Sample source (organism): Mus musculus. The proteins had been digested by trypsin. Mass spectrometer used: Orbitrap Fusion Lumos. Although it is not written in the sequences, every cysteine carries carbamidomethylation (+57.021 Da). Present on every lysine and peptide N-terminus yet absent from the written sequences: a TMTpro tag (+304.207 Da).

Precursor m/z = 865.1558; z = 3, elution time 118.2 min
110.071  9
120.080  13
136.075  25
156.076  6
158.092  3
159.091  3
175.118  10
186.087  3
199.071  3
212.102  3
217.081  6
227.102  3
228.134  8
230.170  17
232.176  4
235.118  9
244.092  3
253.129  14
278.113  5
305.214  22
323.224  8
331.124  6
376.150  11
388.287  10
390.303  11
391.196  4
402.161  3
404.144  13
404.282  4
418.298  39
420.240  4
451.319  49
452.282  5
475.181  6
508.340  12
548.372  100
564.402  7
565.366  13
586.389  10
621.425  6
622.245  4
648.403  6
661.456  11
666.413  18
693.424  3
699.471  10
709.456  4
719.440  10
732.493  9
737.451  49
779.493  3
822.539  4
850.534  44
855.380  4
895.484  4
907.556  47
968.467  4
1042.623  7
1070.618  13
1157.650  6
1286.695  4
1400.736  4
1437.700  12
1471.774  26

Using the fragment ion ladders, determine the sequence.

The precursor sits at m/z 865.1558 with charge 3+, so the neutral mass is 2592.446 Da.

Here is the y series, read from the C-terminus and starting from water plus a proton (19.018):
y1 451.319: +432.301 = K(+304.21)
y2 548.372: +97.053 = P
y3 661.456: +113.084 = L/I
y4 732.493: +71.037 = A
What remains between the final y ion and the whole peptide (MH+)? 1860.96 = an unresolved gap

b series from the N-terminal end, starting value H+ (1.007):
b1 418.298: +417.291 = L/I with the terminal +304.21
b2 565.366: +147.068 = F
b3 666.413: +101.047 = T
b4 737.451: +71.038 = A
b5 850.534: +113.083 = L/I
b6 907.556: +57.022 = G
b7 1070.618: +163.062 = Y
b8 1157.650: +87.032 = S
b9 1286.695: +129.045 = E
b10 1400.736: +114.041 = N
b11 1471.774: +71.038 = A

Given the precursor mass, the b ion at 1471.774 and the y ion at 732.493 break bonds that are 390.19 apart: an unresolved gap

These steps get as far as LFTALGYSENA<390.19>ALPK, leaving the gaps open. Each L may be isoleucine.

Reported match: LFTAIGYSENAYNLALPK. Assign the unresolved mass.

390.19 = YNL (calculated 390.190)
The peptide's calculated mass is 2592.445 Da.

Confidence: high
Identified fragments: 548.372 [y(2)], 451.319 [y(1)], 737.451 [b(4)], 907.556 [b(6)], 850.534 [b(5)], 418.298 [b(1)], 1471.774 [b(11)], 136.075 [Imm-Y], 305.214 [whole tag], 666.413 [b(3)], 565.366 [b(2)], 1070.618 [b(7)], 120.080 [Imm-F], 390.303 [a(1)], 661.456 [y(3)], 719.440 [b(4)-H2O], 732.493 [y(4)], 228.134 [internal NL], 1042.623 [a(7)], 1157.650 [b(8)], 331.124 [internal SEN], 648.403 [b(3)-H2O], 217.081 [internal SE], 278.113 [internal YN], 822.539 [a(5)], 1286.695 [b(9)], 1400.736 [b(10)], 391.196 [internal YNL], 709.456 [a(4)], 402.161 [internal SENA], 186.087 [internal NA], 244.092 [internal EN], 199.071 [internal SE-H2O], 158.092 [internal NA-CO]